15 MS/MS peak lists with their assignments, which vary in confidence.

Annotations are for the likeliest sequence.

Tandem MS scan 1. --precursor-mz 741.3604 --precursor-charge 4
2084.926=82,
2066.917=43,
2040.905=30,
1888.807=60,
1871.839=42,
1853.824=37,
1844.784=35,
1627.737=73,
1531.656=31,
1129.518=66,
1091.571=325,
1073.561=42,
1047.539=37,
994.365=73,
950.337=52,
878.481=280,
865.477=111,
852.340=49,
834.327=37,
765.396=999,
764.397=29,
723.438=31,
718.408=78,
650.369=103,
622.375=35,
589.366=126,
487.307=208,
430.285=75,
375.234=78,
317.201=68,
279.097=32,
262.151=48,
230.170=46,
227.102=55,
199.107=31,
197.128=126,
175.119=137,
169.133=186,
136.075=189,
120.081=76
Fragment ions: b5 765.40; y9 1091.57; b6 878.48; b3 487.31; immonium Y 136.08; int(PV-CO) 169.13; y1 175.12; y5 589.37; int(PV) 197.13; y7 865.48; b4 650.37; y18 2084.93; y3 375.23; y6 718.41; immonium F 120.08; b2 430.29; b1 317.20; y16 1888.81; int(PE) 227.10; y2 262.15; whole tag 230.17; y18-H2O 2066.92; b15 1871.84; y9-H2O 1073.56; b15-H2O 1853.82; a4 622.38; int(YD) 279.10; y13 1531.66; int(PE-CO) 199.11
Proposed sequence: [TMT6plex]-SLGYDLPVVEEGETDPEFETILSR plus a potassium ion in place of a proton (+37.956 Da), site not determined
P(correct): 0.90
Other contenders: none found
Taxon: Nematostella vectensis
Observed mass: 2961.412 Da

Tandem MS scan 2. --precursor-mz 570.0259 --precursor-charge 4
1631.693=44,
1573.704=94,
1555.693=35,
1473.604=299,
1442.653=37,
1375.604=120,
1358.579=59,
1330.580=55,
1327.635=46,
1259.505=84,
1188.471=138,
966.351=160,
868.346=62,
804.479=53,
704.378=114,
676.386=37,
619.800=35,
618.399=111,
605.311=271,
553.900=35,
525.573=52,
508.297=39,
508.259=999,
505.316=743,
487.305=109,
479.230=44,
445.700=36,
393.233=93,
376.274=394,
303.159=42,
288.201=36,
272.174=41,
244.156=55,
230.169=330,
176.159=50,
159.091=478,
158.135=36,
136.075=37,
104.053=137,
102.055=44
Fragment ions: b2 508.26; y2 505.32; immonium W 159.09; y1 376.27; whole tag 230.17; b11 1473.60; b3 605.31; b8 1188.47; immonium M 104.05; b4 704.38; y3 618.40; y2-H2O 487.31; y11 1573.70; b1 393.23; b9 1259.51; b10 1358.58; a10 1330.58; y2-H2O++ 244.16; y4 804.48; immonium E 102.06; immonium Y 136.08; y10 1442.65; a4 676.39; y11-H2O 1555.69
Proposed sequence: [TMT6plex]-YDPVMDAEAVDWIEK[TMT6plex], carrying a calcium ion in place of two protons (+37.947 Da) at an undetermined site
P(correct): 0.90
Other contenders: none found
Taxon: Nematostella vectensis
Observed mass: 2276.074 Da

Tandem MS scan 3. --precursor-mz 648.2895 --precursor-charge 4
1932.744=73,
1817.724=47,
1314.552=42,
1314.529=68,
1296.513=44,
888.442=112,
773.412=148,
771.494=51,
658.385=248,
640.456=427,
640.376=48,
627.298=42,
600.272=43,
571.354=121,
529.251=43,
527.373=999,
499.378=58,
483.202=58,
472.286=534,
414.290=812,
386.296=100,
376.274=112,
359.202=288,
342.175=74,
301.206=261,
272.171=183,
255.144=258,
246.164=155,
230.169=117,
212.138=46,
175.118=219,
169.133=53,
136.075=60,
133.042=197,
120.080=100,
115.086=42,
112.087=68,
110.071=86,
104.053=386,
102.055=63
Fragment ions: b3 527.37; b2 414.29; y4 472.29; b4 640.46; immonium M 104.05; y3 359.20; b1 301.21; y2-NH3 255.14; y6 658.39; y1 175.12; immonium C(cam) 133.04; y2 272.17; y7 773.41; y5 571.35; whole tag 230.17; y8 888.44; a2 386.30; y3-NH3 342.18; b14 1932.74; immonium R-NH3 112.09; a3 499.38; b5 771.49; y6-H2O 640.38; b13 1817.72; b9 1314.55
Proposed sequence: [TMT6plex]-AIILMC[Carbamidomethyl]DDDC[Carbamidomethyl]LDDDSVISPR with a calcium ion in place of two protons (+37.947 Da); the site is not settled
P(correct): 0.90
Other contenders: none found
Taxon: Nematostella vectensis
Observed mass: 2589.129 Da

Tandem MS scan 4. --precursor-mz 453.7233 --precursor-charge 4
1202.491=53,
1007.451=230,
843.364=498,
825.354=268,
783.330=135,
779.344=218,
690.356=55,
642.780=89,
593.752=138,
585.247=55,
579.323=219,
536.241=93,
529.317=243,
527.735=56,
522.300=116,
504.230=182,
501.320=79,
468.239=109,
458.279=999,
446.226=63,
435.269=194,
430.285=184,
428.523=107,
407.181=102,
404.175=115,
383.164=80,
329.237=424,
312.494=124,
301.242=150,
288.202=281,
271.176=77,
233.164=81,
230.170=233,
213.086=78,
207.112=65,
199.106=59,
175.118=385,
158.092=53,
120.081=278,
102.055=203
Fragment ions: b2 458.28; b1 329.24; y1 175.12; y2 288.20; immonium F 120.08; b3 529.32; whole tag 230.17; b7 1007.45; y5 579.32; immonium E 102.06; y3 435.27; a2 430.29; a1 301.24; y10++ 593.75; y4 522.30; y9++ 536.24; a3 501.32; int(PD) 213.09; y2-NH3 271.18; y6-H2O 690.36; y1-NH3 158.09
Proposed sequence: [TMT6plex]-VEAPDLDPEGSFIR and a calcium ion in place of two protons (+37.947 Da), position not fixed by the fragments
P(correct): 0.90
Other contenders: none found
Observed mass: 1810.864 Da

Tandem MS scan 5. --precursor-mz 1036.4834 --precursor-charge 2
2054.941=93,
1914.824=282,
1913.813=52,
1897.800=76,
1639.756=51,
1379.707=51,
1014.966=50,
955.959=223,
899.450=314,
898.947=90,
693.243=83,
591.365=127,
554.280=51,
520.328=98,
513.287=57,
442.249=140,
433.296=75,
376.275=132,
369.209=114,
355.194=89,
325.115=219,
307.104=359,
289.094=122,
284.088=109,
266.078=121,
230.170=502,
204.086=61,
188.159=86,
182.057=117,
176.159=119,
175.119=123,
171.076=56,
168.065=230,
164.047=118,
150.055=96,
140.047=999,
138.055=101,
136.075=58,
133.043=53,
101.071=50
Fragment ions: whole tag 230.17; y1 376.28; y4 591.37; y3 520.33; y13++ 898.95; b5 693.24; y2 433.30; immonium Y 136.08; a1 133.04; y10 1379.71
Proposed sequence: C[Carbamidomethyl]DTC[Carbamidomethyl]RPEYWNVASGK[TMT6plex]
P(correct): 0.90
Other contenders: none found
PTMs: carbamidomethylation on C1, carbamidomethylation on C4 and a TMT 6/10/11-plex tag on K15
Calculated monoisotopic mass: 2070.9454 Da
Taxon: Nematostella vectensis
Observed mass: 2070.952 Da

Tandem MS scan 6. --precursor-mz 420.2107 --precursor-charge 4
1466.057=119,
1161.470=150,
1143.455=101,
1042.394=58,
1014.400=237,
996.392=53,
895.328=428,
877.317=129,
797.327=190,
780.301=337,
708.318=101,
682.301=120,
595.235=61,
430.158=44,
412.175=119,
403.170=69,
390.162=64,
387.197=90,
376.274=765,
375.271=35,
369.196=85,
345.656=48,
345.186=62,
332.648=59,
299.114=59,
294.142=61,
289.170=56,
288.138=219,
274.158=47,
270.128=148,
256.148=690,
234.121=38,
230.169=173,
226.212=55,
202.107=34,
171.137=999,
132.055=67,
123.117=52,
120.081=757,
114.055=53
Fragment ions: y1 376.27; immonium F 120.08; b6 895.33; b5 780.30; a7 1014.40; whole tag 230.17; b6-H2O 877.32; b7 1042.39
Proposed sequence: [TMT6plex]-DQPGDDFFIK[TMT6plex] with a calcium ion in place of two protons (+37.947 Da); the site is not settled
P(correct): 0.40
Other contenders: none found
Observed mass: 1676.814 Da

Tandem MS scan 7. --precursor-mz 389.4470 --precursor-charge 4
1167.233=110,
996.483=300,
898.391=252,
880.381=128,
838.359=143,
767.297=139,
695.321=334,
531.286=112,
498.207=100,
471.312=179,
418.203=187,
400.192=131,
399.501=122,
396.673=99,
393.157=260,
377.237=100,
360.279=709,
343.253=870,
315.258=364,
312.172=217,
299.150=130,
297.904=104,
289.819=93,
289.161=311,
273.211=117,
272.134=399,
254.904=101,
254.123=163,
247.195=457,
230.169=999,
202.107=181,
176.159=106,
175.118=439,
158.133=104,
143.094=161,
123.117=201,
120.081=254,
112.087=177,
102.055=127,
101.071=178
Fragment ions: whole tag 230.17; b1 343.25; y1 175.12; y2-NH3 272.13; a1 315.26; y2 289.16; y6++ 393.16; y7 898.39; y3 418.20; b2 471.31; immonium Q 101.07; immonium R-NH3 112.09; y6-H2O 767.30; y3-H2O 400.19; y7-H2O 880.38; immonium E 102.06; y4 531.29; y8-H2O++ 498.21
Proposed sequence: [TMT6plex]-LQADISELENR and a calcium ion in place of two protons (+37.947 Da), position not fixed by the fragments
P(correct): 0.90
Other contenders: none found
Taxon: Nematostella vectensis
Observed mass: 1553.759 Da

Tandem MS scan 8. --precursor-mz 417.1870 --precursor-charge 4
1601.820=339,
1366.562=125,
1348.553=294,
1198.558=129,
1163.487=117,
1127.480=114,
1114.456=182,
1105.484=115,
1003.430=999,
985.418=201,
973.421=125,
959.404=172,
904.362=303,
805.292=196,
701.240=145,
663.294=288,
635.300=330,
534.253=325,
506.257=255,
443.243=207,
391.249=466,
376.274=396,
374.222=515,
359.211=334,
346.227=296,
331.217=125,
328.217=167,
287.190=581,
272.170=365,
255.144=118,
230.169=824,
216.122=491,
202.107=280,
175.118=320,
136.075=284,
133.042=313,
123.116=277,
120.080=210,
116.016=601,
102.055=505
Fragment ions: nothing assigned
Proposed sequence: no confident match
Observed mass: 1664.719 Da

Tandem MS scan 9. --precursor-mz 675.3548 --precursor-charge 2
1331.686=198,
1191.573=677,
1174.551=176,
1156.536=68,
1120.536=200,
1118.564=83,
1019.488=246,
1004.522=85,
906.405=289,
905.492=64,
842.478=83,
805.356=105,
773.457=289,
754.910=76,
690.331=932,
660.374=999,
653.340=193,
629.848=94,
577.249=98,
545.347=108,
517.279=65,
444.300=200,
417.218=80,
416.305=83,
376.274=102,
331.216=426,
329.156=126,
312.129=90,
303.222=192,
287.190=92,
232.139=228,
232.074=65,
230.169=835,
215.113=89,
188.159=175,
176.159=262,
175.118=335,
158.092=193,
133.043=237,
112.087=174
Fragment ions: b4 660.37; y6 690.33; whole tag 230.17; b1 331.22; y1 175.12; b5 773.46; y8 906.41; y9 1019.49; immonium C(cam) 133.04; y2 232.14; b2 444.30; y1-NH3 158.09; a1 303.22; immonium R-NH3 112.09; y3-NH3 329.16; b3 545.35; y7 805.36; y5 577.25; y2-NH3 215.11; b7 1004.52; b8 1118.56; a2 416.31; y4 417.22; int(C[Carbamidomethyl]A) 232.07
Proposed sequence: [TMT6plex]-TITN[Deamidated]IC[Carbamidomethyl]ANGR
P(correct): 0.99
Other contenders: none found
PTMs: a TMT 6/10/11-plex tag on the N-terminus, deamidation on N4 and carbamidomethylation on C6
Calculated monoisotopic mass: 1348.6972 Da
Taxon: Nematostella vectensis
Observed mass: 1348.695 Da

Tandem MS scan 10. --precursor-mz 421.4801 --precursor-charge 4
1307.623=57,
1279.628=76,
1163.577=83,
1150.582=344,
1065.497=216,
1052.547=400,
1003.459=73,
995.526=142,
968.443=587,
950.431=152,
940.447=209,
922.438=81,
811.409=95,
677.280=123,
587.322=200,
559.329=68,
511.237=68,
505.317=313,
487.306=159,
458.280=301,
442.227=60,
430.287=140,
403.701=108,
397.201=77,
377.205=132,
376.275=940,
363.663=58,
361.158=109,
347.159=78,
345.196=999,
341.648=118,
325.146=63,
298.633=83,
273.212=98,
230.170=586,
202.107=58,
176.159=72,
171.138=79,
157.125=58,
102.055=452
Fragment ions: b1 345.20; y1 376.28; b6 968.44; whole tag 230.17; immonium E 102.06; y2 505.32; b2 458.28; b7 1065.50; a6 940.45; b3 587.32; y2-H2O 487.31; b6-H2O 950.43; y6 995.53; a2 430.29; a9 1279.63; a3 559.33; b9 1307.62
Proposed sequence: [TMT6plex]-DLETLEPLEK[TMT6plex] plus a calcium ion in place of two protons (+37.947 Da), site not determined
P(correct): 0.90
Other contenders: none found
Taxon: Nematostella vectensis
Observed mass: 1681.891 Da

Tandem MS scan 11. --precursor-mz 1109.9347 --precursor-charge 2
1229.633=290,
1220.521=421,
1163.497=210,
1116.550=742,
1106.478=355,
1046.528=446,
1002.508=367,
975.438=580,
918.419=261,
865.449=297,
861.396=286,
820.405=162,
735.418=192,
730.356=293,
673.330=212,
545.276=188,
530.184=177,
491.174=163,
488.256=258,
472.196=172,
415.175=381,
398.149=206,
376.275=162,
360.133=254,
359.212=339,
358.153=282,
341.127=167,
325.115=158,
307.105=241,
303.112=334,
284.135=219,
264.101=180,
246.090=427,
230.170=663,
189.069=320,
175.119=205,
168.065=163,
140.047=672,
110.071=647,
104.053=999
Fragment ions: immonium M 104.05; whole tag 230.17; b9 975.44; y3-H2O 246.09; b12 1220.52; b10 1106.48; b1 359.21; y4-H2O 303.11; b6 730.36; b7 861.40; b8 918.42; b2 488.26; b5 673.33; b11 1163.50; b3 545.28; y3 264.10
Proposed sequence: [TMT6plex]-EEGAGGMGGMGGMGGMGGMGGMGG
P(correct): 0.99
Other contenders: none found
PTMs: a TMT 6/10/11-plex tag on the N-terminus
Calculated monoisotopic mass: 2217.8607 Da
Taxon: Nematostella vectensis
Observed mass: 2217.855 Da
Specificity: one end was not made by the enzyme

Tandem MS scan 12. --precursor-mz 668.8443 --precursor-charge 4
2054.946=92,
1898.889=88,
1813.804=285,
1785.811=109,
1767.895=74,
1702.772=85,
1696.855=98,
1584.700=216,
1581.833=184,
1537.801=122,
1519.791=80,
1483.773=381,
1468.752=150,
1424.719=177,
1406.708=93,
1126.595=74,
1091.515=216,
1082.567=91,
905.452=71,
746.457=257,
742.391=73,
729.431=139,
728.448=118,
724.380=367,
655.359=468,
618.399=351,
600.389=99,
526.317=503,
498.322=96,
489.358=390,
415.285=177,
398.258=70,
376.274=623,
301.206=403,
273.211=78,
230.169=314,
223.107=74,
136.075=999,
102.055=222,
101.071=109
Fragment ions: immonium Y 136.08; y1 376.27; b3 526.32; b4 655.36; b1 301.21; y2 489.36; b5-H2O 724.38; y3 618.40; whole tag 230.17; b15 1813.80; y4 746.46; immonium E 102.06; b8 1091.52; b13 1584.70; y12 1581.83; y11 1468.75; y4-NH3 729.43; y4-H2O 728.45; a15 1785.81; immonium Q 101.07; y3-H2O 600.39; y13 1696.86; a3 498.32; b17 2054.95; a1 273.21; y14 1767.90; b5 742.39; b6 905.45; b2 398.26
Proposed sequence: [TMT6plex]-APQESYADIGGLDTQIQEIK[TMT6plex] plus a potassium ion in place of a proton (+37.956 Da), site not determined
P(correct): 0.90
Other contenders: none found
Observed mass: 2671.348 Da

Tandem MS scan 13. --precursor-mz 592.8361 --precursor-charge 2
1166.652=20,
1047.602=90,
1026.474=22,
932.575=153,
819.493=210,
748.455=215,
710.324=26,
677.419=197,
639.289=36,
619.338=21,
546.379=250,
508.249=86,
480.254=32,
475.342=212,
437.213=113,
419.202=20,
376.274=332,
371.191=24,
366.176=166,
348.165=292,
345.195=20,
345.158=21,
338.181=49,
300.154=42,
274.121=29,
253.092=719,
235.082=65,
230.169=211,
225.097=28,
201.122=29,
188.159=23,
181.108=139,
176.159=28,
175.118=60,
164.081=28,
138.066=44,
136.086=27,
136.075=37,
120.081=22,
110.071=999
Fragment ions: immonium H 110.07; b2 253.09; y1 376.27; b3-H2O 348.17; y3 546.38; y5 748.46; y2 475.34; whole tag 230.17; y6 819.49; y4 677.42; b3 366.18; y7 932.58; b4 437.21; y8 1047.60; b5 508.25; b2-H2O 235.08; a3 338.18; int(DLA) 300.15; b6 639.29; a5 480.25; int(AAM) 274.12; a2 225.10; b7 710.32; int(DLAA) 371.19; int(AAMA) 345.16; b4-H2O 419.20
Proposed sequence: HDLAAMAVK[TMT6plex]
P(correct): 0.99
Other contenders: none found
PTMs: a TMT 6/10/11-plex tag on K9
Calculated monoisotopic mass: 1183.6586 Da
Taxon: Nematostella vectensis
Observed mass: 1183.658 Da

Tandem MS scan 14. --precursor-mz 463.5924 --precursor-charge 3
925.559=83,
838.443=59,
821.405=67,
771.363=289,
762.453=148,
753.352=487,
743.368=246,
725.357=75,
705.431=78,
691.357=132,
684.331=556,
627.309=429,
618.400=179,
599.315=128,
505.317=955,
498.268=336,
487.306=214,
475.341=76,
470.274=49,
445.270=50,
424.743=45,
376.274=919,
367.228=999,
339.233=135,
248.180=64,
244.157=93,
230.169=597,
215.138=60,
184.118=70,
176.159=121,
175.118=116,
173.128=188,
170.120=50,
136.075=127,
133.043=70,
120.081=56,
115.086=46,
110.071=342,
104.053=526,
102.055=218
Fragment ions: b1 367.23; y2 505.32; y1 376.27; whole tag 230.17; b4 684.33; immonium M 104.05; b5-H2O 753.35; b3 627.31; immonium H 110.07; b2 498.27; b5 771.36; a5 743.37; immonium E 102.06; y2-H2O 487.31; y3 618.40; y5 762.45; a1 339.23; a3 599.32; y2-H2O++ 244.16; y4 705.43; b1++ 184.12; a2 470.27
Proposed sequence: [TMT6plex]-HMEGSLEK[TMT6plex]
P(correct): 0.99
Other contenders: none found
PTMs: a TMT 6/10/11-plex tag on the N-terminus and a TMT 6/10/11-plex tag on K8
Calculated monoisotopic mass: 1387.7535 Da
Observed mass: 1387.755 Da
Specificity: one end was not made by the enzyme

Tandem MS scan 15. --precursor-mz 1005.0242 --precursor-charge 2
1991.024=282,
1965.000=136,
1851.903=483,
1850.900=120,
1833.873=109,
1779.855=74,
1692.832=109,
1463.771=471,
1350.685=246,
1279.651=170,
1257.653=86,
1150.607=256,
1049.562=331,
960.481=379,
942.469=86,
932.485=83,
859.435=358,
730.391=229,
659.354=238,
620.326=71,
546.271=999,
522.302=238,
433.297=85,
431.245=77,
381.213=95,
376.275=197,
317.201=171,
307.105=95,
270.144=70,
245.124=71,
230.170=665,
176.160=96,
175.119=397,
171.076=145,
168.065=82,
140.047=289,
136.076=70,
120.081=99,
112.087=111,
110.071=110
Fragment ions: b3 546.27; whole tag 230.17; y13 1463.77; y1 175.12; b7 960.48; b6 859.44; y9 1049.56; y10 1150.61; y12 1350.69; b4 659.35; y4 522.30; b5 730.39; b1 317.20; y11 1279.65; immonium R-NH3 112.09; y15 1692.83; immonium F 120.08; b7-H2O 942.47; b10 1257.65; a7 932.49; b2 431.25; y2-NH3 245.12
Proposed sequence: [TMT6plex]-SNDLAETPTVTEFISR
P(correct): 0.99
Other contenders: none found
PTMs: a TMT 6/10/11-plex tag on the N-terminus
Calculated monoisotopic mass: 2008.0316 Da
Taxon: Nematostella vectensis
Observed mass: 2008.034 Da
Specificity: one end was not made by the enzyme

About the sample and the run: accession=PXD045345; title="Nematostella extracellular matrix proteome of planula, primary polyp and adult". The sample was prepared from Nematostella vectensis. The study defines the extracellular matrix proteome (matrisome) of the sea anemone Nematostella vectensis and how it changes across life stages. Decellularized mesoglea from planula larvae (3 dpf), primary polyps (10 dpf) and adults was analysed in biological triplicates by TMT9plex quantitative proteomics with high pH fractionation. The digest was prepared with trypsin. The spectra were recorded on Q Exactive.